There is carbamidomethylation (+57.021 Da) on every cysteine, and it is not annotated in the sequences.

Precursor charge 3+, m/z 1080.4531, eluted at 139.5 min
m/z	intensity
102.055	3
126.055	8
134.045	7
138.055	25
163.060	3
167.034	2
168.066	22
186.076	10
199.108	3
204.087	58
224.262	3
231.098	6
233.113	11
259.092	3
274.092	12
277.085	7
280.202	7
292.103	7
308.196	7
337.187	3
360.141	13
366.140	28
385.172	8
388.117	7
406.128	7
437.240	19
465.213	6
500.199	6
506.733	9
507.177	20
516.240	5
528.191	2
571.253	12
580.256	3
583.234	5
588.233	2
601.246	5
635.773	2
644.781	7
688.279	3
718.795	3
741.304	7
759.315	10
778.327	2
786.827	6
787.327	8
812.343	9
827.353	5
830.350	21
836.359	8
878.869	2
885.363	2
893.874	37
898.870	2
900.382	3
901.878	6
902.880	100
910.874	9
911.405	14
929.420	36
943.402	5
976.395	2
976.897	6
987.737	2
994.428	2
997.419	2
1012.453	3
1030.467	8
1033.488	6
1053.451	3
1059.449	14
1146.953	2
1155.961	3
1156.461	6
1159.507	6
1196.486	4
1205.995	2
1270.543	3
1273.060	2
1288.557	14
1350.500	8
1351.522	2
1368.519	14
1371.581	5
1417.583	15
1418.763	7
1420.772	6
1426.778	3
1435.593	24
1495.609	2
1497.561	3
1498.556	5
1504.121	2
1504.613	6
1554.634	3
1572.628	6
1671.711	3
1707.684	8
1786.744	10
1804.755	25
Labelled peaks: 134.045 -> y1 | 233.113 -> y2 | 1196.486 -> y10 | 1368.519 -> y12 | 1497.561 -> y13 | 1707.684 -> y15 | 1804.755 -> y16 | 902.880 -> y16++ | 976.395 -> y17++ | 1155.961 -> y20++ | 199.108 -> b2 | 385.172 -> b4 | 500.199 -> b5 | 601.246 -> b6 | 688.279 -> b7 | 759.315 -> b8 | 830.350 -> b9 | 929.420 -> b10 | 1030.467 -> b11 | 1159.507 -> b12 | 1288.557 -> b13 | 1435.593 -> b14 | 1504.121 -> b28++ | 1350.500 -> y12-H2O | 1786.744 -> y16-H2O | 893.874 -> y16-H2O++ | 1146.953 -> y20-H2O++ | 583.234 -> b6-H2O | 741.304 -> b8-H2O | 812.343 -> b9-H2O | 911.405 -> b10-H2O | 1012.453 -> b11-H2O | 1270.543 -> b13-H2O | 1371.581 -> b14-CH4SO | 1417.583 -> b14-H2O | 1495.609 -> b28-NH3++ | 231.098 -> int. TE | 259.092 -> int. EE | 277.085 -> int. EM(+15.99) | 308.196 -> int. PPL | 360.141 -> int. TEE | 388.117 -> int. EEM(+15.99)-H2O | 406.128 -> int. EEM(+15.99) | 437.240 -> int. PPLE | 507.177 -> int. TEEM(+15.99) | 102.055 -> E immonium | 1156.461 -> y20++ isotope | 1504.613 -> b28++ isotope
Proposed sequence: PTADDTSAAVTEEM(+15.99)PPLEGDDDTSRMEEVD - 99%
Monoisotopic mass: 3238.3289 Da
Share of listed intensity explained: 59%

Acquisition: organism=Homo sapiens. Sample conditions: material: cells; strain: 143B.TK- and its rho0 derivative (mixed); method: SILAC labelling, Q Exactive; silac mix: rho0 cells versus parental 143B.TK- cells. The data were collected using HCD fragmentation.